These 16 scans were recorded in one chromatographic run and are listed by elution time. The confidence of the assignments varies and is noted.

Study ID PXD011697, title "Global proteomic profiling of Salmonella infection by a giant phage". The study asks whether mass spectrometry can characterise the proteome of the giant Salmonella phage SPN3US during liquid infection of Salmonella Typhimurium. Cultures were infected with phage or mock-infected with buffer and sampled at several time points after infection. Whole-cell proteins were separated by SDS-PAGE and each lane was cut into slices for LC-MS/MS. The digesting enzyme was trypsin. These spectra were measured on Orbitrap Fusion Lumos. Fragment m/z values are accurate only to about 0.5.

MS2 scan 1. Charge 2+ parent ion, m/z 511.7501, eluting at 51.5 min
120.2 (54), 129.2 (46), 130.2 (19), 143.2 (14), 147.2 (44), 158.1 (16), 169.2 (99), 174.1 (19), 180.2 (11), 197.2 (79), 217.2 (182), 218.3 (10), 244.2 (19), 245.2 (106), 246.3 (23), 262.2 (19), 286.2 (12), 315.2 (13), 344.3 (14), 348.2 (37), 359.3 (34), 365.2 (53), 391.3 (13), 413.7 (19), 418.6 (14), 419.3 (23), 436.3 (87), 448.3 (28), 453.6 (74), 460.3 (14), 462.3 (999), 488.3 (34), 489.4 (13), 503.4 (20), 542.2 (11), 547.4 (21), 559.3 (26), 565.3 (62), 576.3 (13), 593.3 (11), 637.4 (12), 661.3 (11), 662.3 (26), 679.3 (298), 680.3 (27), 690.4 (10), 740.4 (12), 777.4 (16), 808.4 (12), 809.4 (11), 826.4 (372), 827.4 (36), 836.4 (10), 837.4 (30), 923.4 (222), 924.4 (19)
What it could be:
1. VPFNEAW(diox)K, high
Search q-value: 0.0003
Explained peaks:
  120.2 Imm-F
  129.2 y1-H2O
  147.2 y1
  169.2 a2
  197.2 b2
  348.2 y2-NH3
  365.2 y2
  419.3 y3-NH3
  436.3 y3
  462.3 y7++
  547.4 y4-H2O
  559.3 a5
  565.3 y4
  662.3 y5-NH3
  679.3 y5
  680.3 y5 isotope
  826.4 y6
  827.4 y6 isotope
  923.4 y7
  924.4 y7 isotope

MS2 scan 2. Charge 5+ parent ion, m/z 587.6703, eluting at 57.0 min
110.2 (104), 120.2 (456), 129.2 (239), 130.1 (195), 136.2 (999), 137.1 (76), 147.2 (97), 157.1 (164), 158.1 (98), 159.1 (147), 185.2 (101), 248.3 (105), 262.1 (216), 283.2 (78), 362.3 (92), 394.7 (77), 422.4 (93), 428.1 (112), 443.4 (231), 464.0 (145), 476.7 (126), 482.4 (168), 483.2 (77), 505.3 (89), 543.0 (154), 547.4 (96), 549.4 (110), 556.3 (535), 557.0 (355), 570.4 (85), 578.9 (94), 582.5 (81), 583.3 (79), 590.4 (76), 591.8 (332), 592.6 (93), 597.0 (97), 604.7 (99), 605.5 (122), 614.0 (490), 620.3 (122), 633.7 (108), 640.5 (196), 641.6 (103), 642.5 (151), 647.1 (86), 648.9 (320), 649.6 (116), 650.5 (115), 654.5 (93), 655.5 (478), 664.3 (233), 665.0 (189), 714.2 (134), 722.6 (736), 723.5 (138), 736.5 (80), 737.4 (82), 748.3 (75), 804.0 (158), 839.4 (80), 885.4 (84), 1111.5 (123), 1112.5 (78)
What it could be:
1. KGGSEWHGSWNTYFNAPEHKDEGATK selected as M+1, very high
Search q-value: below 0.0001
Explained peaks:
  110.2 Imm-H
  120.2 Imm-F
  129.2 y1-H2O
  136.2 Imm-Y
  147.2 y1
  159.1 Imm-W
  248.3 y2
  443.4 y8++
  464.0 b9++
  505.3 y5
  556.3 y10++
  557.0 b10++
  591.8 y11++
  614.0 b11++
  620.3 y6
  648.9 y12++
  722.6 y13++
  748.3 y7
  804.0 y14++
  839.4 b8
  885.4 y8
  1111.5 y10

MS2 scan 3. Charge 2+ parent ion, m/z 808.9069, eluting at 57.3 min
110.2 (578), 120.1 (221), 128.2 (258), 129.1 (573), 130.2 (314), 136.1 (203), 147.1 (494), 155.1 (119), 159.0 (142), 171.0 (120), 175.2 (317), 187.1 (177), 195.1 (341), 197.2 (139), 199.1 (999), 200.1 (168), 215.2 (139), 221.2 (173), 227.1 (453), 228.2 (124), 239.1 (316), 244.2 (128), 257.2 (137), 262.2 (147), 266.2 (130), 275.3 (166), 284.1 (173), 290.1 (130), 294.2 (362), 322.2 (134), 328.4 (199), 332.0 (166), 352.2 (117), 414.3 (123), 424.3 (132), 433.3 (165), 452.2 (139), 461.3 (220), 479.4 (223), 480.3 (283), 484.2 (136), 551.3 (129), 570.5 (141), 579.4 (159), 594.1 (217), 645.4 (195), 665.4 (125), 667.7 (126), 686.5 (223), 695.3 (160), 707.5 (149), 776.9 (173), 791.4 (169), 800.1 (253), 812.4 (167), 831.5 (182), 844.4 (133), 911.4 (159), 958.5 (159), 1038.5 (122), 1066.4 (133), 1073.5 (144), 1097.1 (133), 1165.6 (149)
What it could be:
1. ILTSEN(deam)NHQVWFK, high
2. ILTSENN(deam)HQVWFK, very low
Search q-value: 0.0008
Explained peaks (first sequence):
  110.2 Imm-H
  120.1 Imm-F
  129.1 y1-H2O
  147.1 y1
  159.0 Imm-W
  199.1 a2
  227.1 b2
  294.2 y2
  328.4 b3
  480.3 y3
  579.4 y4
  645.4 y10++
  707.5 y5
  800.1 precursor-H2O++
  844.4 y6
  958.5 y7
  1038.5 b9
  1073.5 y8

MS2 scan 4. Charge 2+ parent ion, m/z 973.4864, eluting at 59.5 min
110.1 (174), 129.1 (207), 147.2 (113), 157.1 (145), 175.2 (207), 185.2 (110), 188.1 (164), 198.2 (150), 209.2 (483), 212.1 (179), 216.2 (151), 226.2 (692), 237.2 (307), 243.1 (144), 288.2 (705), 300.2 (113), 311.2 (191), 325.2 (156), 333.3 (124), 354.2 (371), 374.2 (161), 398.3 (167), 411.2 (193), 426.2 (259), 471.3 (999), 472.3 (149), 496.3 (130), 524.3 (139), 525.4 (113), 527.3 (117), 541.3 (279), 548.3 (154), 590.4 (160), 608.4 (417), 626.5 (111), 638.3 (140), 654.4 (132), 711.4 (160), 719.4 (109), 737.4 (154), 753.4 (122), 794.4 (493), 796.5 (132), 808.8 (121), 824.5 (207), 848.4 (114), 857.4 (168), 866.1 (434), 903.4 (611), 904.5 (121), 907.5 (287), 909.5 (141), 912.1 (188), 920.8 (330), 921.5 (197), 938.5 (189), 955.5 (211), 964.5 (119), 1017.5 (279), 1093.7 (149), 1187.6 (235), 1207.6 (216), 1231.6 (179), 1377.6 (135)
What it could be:
1. NTPQQGINWIGEHPNIK, high
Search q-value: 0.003
Explained peaks:
  110.1 Imm-H
  129.1 y1-H2O
  147.2 y1
  188.1 a2
  198.2 b2-H2O
  216.2 b2
  374.2 y3
  471.3 y4
  472.3 y4 isotope
  541.3 a5
  590.4 y5-H2O
  608.4 y5
  711.4 a7
  719.4 y6-H2O
  737.4 y6
  753.4 y13++
  794.4 y7
  866.1 y15++
  907.5 y8
  964.5 precursor-H2O++
  1093.7 y9
  1207.6 y10
  1377.6 y12

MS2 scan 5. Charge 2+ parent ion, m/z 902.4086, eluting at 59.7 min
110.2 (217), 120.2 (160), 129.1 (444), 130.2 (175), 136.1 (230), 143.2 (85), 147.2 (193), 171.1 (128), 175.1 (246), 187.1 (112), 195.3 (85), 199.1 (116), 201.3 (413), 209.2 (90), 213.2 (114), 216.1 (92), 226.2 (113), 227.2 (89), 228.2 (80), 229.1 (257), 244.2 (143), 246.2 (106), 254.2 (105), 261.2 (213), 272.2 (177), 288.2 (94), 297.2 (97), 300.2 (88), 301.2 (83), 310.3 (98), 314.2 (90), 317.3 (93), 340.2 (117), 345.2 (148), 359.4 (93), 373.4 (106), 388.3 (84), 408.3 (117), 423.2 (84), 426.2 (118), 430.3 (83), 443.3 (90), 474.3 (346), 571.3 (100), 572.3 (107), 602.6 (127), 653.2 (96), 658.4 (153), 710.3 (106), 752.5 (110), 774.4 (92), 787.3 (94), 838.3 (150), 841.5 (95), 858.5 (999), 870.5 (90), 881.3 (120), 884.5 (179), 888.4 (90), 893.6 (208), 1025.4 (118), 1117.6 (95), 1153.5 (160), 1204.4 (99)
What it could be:
1. KSEPMLN(deam)DTESYFNK, very low
Explained peaks:
  120.2 Imm-F
  129.1 y1-H2O
  136.1 Imm-Y
  147.2 y1
  199.1 b2-NH3
  216.1 b2
  244.2 y2-NH3
  261.2 y2
  317.3 a3
  345.2 b3
  408.3 y3
  571.3 y4
  658.4 y5 or a6
  787.3 y6
  870.5 y7-H2O
  888.4 y7
  893.6 precursor-H2O++

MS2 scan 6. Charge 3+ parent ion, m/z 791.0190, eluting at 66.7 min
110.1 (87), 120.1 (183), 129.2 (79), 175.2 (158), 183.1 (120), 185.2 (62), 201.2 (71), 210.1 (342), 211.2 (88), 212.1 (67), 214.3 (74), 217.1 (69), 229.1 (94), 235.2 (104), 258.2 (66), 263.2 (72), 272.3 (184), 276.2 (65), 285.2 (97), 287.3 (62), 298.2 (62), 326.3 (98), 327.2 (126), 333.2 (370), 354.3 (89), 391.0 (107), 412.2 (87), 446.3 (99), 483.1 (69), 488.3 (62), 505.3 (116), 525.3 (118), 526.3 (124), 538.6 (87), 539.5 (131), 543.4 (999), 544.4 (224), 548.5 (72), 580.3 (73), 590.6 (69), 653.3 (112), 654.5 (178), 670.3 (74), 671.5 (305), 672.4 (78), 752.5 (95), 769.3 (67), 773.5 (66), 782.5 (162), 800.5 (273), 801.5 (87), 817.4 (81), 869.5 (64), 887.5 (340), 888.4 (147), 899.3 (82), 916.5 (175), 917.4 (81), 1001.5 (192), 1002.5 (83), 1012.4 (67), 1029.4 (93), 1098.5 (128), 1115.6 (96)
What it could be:
1. AFGGGADFVM(diox)LGGM(ox)LAGHEESGGR, very low
Explained peaks:
  110.1 Imm-H
  120.1 Imm-F
  175.2 y1
  201.2 b2-H2O
  214.3 y2-H2O
  258.2 b3-H2O
  272.3 y3-NH3
  276.2 b3
  333.2 b4
  488.3 y5-NH3
  505.3 y5
  580.3 y11++
  671.5 b14-H2O++
  869.5 b18++
  899.3 y9
  1012.4 y10
  1098.5 b11

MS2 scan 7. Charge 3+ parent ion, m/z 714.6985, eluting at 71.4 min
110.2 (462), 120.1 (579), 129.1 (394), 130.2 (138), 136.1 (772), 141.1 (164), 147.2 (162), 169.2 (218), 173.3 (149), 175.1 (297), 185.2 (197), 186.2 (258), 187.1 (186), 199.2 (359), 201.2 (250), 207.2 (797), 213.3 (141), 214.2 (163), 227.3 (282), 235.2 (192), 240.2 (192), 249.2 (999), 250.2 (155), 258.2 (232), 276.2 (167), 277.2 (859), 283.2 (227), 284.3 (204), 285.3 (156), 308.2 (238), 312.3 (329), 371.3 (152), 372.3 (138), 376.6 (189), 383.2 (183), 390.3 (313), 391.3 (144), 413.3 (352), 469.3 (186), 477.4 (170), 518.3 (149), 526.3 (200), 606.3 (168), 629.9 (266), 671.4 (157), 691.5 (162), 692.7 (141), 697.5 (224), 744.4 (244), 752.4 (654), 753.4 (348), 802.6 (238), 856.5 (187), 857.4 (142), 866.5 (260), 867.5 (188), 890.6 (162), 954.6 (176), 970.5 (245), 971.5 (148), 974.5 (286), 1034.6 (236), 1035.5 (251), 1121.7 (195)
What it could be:
1. YLLLQQFSNPAN(deam)PEIHEK, moderate
2. YLLLQQ(deam)FSNPANPEIHEK, very low
3. YLLLQ(deam)QFSNPANPEIHEK, very low
4. YLLLQQFSN(deam)PANPEIHEK, very low
Explained peaks (first sequence):
  110.2 Imm-H
  120.1 Imm-F
  129.1 y1-H2O
  136.1 Imm-Y
  147.2 y1
  207.2 y3++
  249.2 a2
  258.2 y2-H2O
  276.2 y2
  277.2 b2
  390.3 b3
  413.3 y3
  518.3 y9++
  526.3 y4
  744.4 b13++
  752.4 y6
  753.4 y6 isotope
  856.5 b15-H2O++
  867.5 y7
  1035.5 y9

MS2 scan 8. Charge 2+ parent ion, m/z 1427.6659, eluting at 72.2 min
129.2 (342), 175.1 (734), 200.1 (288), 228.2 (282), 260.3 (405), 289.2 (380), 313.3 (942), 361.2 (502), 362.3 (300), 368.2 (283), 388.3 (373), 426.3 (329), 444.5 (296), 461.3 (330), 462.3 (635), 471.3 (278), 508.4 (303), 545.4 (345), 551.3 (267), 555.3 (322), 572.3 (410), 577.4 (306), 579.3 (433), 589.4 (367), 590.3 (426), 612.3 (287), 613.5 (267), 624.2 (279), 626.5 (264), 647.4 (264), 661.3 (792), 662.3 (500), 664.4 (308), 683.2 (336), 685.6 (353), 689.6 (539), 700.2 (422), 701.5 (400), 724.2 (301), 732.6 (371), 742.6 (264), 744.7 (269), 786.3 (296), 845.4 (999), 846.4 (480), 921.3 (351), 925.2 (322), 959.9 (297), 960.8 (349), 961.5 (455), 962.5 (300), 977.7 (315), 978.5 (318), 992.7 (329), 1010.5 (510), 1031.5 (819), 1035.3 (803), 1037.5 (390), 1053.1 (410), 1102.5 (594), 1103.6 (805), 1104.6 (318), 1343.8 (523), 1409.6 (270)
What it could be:
1. LAQMQQLSHQ(deam)DDDAAVAADLAAQTGER, moderate
2. LAQMQQ(deam)LSHQDDDAAVAADLAAQTGER, very low
3. LAQMQQLSHQDDDAAVAADLAAQTGER selected as M+1, very low
Explained peaks (first sequence):
  175.1 y1
  313.3 b3
  361.2 y3
  462.3 y4
  555.3 b5-NH3
  572.3 b5
  590.3 y5
  661.3 y6
  845.4 y8
  846.4 y8 isotope
  1031.5 y10
  1037.5 b9
  1102.5 y11
  1343.8 y14

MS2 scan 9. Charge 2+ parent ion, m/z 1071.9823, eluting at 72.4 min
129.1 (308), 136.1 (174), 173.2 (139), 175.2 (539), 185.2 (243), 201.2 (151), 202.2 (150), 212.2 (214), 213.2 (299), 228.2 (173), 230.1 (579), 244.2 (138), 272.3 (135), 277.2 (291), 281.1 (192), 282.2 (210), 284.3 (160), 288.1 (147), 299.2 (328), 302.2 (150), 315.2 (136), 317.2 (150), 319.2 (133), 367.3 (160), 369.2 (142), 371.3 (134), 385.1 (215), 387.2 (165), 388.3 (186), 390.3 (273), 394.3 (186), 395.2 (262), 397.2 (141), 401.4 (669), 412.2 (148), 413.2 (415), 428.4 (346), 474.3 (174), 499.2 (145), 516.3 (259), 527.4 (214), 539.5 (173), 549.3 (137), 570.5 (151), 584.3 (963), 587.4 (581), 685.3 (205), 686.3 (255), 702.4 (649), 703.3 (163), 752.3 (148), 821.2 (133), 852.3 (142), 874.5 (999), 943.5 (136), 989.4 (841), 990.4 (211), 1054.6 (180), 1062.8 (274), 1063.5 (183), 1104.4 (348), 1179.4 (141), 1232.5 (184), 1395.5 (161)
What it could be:
1. QTSLNGFYQDN(deam)GDDADLLR, very high
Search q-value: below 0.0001
Explained peaks:
  136.1 Imm-Y
  175.2 y1
  212.2 b2-H2O
  213.2 b2-NH3
  230.1 b2
  288.1 y2
  299.2 b3-H2O
  317.2 b3
  401.4 y3
  412.2 b4-H2O
  413.2 b4-NH3
  499.2 y4-NH3
  516.3 y4
  527.4 b5-NH3
  584.3 b6-NH3
  587.4 y5
  685.3 y6-NH3
  702.4 y6
  703.3 y6 isotope
  874.5 y8
  989.4 y9
  990.4 y9 isotope
  1104.4 y10
  1232.5 y11
  1395.5 y12

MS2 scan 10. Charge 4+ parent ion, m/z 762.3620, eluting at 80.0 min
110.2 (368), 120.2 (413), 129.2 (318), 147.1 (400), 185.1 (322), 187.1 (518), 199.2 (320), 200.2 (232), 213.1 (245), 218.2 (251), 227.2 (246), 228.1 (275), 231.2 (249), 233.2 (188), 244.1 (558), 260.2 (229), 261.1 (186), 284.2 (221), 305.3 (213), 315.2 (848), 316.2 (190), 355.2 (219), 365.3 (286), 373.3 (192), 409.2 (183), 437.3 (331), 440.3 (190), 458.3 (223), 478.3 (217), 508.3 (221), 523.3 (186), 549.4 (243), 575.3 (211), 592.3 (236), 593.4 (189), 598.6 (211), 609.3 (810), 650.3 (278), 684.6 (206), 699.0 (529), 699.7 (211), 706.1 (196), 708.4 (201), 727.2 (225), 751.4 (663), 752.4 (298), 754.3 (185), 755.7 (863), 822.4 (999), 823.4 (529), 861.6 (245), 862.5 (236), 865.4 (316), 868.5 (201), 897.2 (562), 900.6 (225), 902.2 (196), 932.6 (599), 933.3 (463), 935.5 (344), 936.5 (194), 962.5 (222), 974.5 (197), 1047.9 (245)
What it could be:
1. GELHAIDM(diox)DMNHIPDAAM(ox)TIATTALFAK, low
2. GELHAIDMDM(diox)NHIPDAAM(ox)TIATTALFAK, very low
Explained peaks (first sequence):
  110.2 Imm-H
  120.2 Imm-F
  129.2 y1-H2O
  147.1 y1
  187.1 b2
  218.2 y2
  365.3 y3
  409.2 a4
  437.3 b4
  478.3 y4
  508.3 b5
  549.4 y5
  598.6 b16+++
  650.3 y6
  699.0 b12++
  708.4 a7
  751.4 y7
  752.4 y7 isotope
  822.4 y8
  823.4 y8 isotope
  861.6 b15++
  897.2 b16++
  932.6 b17++
  935.5 y9
  936.5 y9 isotope

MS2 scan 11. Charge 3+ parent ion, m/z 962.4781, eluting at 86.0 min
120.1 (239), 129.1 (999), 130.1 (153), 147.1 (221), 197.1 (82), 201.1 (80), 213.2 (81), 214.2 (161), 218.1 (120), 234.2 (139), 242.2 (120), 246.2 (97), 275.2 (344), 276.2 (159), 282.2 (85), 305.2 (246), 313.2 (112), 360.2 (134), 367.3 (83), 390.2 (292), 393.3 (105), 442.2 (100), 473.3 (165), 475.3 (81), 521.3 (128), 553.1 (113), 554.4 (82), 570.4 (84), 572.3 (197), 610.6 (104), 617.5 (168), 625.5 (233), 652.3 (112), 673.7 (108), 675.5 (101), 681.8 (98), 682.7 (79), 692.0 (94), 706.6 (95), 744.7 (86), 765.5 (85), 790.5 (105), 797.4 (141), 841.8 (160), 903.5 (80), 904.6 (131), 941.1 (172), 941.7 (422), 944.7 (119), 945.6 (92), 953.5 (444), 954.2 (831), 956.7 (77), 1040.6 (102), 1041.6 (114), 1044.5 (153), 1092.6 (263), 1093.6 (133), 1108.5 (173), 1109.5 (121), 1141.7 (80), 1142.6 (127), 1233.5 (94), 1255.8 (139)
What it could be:
1. NMFIRPTDEELVGFKPDFIVM(ox)N(deam)GAK, high
Explained peaks:
  120.1 Imm-F
  129.1 y1-H2O
  147.1 y1
  201.1 y2-NH3
  218.1 y2
  246.2 b2
  275.2 y3
  390.2 y4
  393.3 b3
  553.1 b9++
  617.5 b10++
  1108.5 y10
  1109.5 y10 isotope
  1233.5 b10

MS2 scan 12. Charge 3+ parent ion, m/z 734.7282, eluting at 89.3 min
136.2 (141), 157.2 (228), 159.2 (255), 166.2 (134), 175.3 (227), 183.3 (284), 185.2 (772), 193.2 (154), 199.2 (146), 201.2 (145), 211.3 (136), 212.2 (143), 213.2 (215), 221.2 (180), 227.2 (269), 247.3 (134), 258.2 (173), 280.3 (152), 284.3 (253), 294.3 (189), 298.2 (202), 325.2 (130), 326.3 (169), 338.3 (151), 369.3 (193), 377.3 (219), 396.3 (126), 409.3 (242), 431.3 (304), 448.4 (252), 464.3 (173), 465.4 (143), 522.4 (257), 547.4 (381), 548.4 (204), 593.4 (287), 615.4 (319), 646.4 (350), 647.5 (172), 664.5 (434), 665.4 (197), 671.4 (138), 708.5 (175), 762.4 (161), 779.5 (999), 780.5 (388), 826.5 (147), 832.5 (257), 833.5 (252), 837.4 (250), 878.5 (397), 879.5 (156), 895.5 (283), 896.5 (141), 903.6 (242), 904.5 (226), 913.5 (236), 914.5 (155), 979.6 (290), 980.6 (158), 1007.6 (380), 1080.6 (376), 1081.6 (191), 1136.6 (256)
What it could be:
1. AIVM(ox)PN(deam)LAPPVTTVDAAIAYR selected as M+2, high
Explained peaks:
  136.2 Imm-Y
  157.2 a2
  175.3 y1
  185.2 b2
  284.3 b3
  338.3 y2
  409.3 y3
  431.3 b4
  522.4 y4
  593.4 y5
  646.4 y6-H2O
  647.5 y6-H2O isotope
  664.5 y6
  665.4 y6 isotope
  779.5 y7
  780.5 y7 isotope
  878.5 y8
  879.5 y8 isotope
  979.6 y9
  980.6 y9 isotope
  1080.6 y10
  1081.6 y10 isotope

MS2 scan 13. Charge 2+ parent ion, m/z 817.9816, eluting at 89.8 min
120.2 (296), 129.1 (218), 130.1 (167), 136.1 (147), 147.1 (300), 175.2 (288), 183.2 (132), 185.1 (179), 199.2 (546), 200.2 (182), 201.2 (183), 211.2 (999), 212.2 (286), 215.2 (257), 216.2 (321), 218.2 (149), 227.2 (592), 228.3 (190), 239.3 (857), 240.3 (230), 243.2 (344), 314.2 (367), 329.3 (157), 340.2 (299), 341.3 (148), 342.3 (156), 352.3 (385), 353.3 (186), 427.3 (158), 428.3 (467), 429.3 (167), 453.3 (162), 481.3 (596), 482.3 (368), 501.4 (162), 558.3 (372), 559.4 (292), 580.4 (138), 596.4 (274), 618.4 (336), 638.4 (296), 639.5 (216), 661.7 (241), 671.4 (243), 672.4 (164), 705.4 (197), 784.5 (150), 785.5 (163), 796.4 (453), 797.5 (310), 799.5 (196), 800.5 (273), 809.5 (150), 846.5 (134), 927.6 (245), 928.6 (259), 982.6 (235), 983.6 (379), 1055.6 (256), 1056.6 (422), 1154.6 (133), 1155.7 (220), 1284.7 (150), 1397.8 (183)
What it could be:
1. (+26)-LVLEVQQQLGGGIVR, high
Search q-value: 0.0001
Explained peaks:
  175.2 y1
  211.2 a2
  239.3 b2
  352.3 b3
  427.3 y4-NH3
  453.3 a4
  481.3 b4
  501.4 y5
  558.3 y6
  580.4 b5
  671.4 y7
  799.5 y8
  927.6 y9
  1055.6 y10
  1154.6 y11

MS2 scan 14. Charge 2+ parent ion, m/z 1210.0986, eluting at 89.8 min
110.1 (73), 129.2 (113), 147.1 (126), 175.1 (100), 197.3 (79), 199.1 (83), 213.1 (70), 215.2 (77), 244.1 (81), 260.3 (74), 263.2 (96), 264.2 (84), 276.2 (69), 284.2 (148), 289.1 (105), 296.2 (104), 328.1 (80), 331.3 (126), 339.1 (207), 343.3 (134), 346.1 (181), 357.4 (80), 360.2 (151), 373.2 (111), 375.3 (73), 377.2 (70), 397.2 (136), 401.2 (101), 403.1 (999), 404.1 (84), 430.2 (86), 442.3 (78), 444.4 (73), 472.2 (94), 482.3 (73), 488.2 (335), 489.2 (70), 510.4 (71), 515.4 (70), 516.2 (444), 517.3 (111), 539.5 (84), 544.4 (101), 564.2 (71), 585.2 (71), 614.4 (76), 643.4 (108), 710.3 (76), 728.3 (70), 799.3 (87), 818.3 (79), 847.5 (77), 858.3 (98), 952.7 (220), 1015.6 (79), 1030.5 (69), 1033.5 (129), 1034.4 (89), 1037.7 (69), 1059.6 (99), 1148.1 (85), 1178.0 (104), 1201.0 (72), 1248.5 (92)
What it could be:
1. (ac)-DMGGLPDALFVIDADHEHIAIK, high
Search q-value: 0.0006
Explained peaks:
  110.1 Imm-H
  129.2 y1-H2O
  147.1 y1
  260.3 y2
  289.1 b2
  328.1 b3-H2O
  331.3 y3
  346.1 b3
  375.3 a4
  403.1 b4
  404.1 b4 isotope
  444.4 y4
  488.2 a5
  516.2 b5
  517.3 b5 isotope
  585.2 a6
  710.3 b7-H2O
  728.3 b7
  799.3 b8
  847.5 y7
  952.7 y17++
  1015.6 y9-H2O
  1033.5 y9
  1034.4 y9 isotope
  1037.7 y19++
  1059.6 b10
  1201.0 precursor-H2O++

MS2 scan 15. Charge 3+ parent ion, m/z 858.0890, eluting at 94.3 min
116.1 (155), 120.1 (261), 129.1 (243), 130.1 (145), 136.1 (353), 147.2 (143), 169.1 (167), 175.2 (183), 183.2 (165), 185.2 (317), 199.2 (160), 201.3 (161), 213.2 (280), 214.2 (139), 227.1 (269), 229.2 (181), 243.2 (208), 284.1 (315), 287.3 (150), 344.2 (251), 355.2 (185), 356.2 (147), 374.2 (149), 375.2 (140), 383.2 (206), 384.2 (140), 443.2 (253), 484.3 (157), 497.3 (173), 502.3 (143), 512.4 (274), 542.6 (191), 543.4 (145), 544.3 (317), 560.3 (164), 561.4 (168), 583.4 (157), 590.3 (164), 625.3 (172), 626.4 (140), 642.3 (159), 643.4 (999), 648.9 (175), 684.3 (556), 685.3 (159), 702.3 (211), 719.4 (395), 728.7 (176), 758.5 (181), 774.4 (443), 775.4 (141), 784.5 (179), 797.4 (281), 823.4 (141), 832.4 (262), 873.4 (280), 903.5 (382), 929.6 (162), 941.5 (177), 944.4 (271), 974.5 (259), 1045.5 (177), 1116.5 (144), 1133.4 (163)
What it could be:
1. (+26)-TTDVTGTIELPEGVEMVMPGDNIK, high
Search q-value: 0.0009
Explained peaks:
  129.1 y1-H2O
  147.2 y1
  229.2 b2
  243.2 y2-NH3
  344.2 b3
  374.2 y3
  443.2 b4
  544.3 b5
  625.3 y6-H2O
  642.3 b12++
  643.4 y6
  684.3 b7-H2O
  685.3 b7-H2O isotope
  702.3 b7
  758.5 y14++
  774.4 y7
  775.4 y7 isotope
  797.4 b8-H2O
  873.4 y8
  944.4 b9
  1116.5 y10-NH3
  1133.4 y10

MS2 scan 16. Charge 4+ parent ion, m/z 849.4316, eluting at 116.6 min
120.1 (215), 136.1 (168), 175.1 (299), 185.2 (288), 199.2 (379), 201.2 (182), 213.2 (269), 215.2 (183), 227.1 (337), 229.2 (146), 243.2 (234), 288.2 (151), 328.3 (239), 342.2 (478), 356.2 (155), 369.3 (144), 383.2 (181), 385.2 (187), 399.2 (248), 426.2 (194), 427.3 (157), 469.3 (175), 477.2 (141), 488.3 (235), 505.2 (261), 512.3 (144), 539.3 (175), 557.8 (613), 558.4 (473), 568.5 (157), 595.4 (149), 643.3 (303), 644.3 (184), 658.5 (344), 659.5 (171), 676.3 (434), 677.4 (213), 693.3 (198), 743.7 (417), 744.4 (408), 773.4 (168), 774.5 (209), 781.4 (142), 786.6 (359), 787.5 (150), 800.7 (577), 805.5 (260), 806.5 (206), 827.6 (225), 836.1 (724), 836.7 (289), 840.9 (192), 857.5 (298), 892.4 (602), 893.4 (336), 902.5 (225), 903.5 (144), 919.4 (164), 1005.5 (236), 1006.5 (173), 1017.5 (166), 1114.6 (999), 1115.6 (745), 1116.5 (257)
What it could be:
1. (+26)-EADYYLNEHLPDIAIVDLGLPDEDGLSLIR, low
2. (+26)-EADYYLNEHIPDIAIVDLGLPDEDGLSLIR, very low
Explained peaks (first sequence):
  136.1 Imm-Y
  175.1 y1
  199.2 a2
  201.2 y3++
  227.1 b2
  288.2 y2
  342.2 b3
  477.2 a4
  488.3 y4
  505.2 b4
  557.8 y10++
  658.5 y6
  659.5 y6 isotope
  773.4 y7
  781.4 b6
  800.7 b13++
  836.1 b14++
  892.4 b15++
  902.5 y8
  903.5 y8 isotope
  1017.5 y9
  1114.6 y10
  1115.6 y10 isotope